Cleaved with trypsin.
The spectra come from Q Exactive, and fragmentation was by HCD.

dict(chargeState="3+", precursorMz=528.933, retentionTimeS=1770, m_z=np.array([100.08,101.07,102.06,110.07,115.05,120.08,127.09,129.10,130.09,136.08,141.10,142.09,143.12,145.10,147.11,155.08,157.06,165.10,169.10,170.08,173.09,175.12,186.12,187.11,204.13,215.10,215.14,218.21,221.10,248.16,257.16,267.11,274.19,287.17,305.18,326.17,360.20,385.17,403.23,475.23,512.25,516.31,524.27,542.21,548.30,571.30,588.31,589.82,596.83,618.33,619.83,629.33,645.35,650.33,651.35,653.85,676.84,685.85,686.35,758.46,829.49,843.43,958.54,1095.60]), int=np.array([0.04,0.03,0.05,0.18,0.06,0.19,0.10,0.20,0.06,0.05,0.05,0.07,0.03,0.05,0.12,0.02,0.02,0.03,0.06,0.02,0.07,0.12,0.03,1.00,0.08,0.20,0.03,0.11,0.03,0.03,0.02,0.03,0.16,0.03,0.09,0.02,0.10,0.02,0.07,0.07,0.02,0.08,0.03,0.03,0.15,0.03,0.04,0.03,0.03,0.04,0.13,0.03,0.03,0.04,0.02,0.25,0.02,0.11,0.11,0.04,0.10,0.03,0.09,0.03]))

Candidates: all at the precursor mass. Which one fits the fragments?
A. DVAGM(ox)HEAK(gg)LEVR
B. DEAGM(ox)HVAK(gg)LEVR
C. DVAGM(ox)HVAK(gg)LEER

(A)
Number of matched b and y ions: 12 for A, 6 for B and 7 for C.

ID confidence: 0.99
Peaks accounted for: a2 187.11; y11-CH4SO^2 653.85; b2 215.10; immonium H 110.07; y2 274.19; y8^2 548.30; y1 175.12; y11^2 13C 686.35; y11^2 685.85; y6 829.49; y7 958.54; y4 516.31; y3 403.23; immonium E 102.06; y5 758.46; y10^2 650.33; y10-CH4SO^2 618.33; y8 1095.60; internal-HE 267.11; y11-H2O^2 676.84; y2-NH3 257.16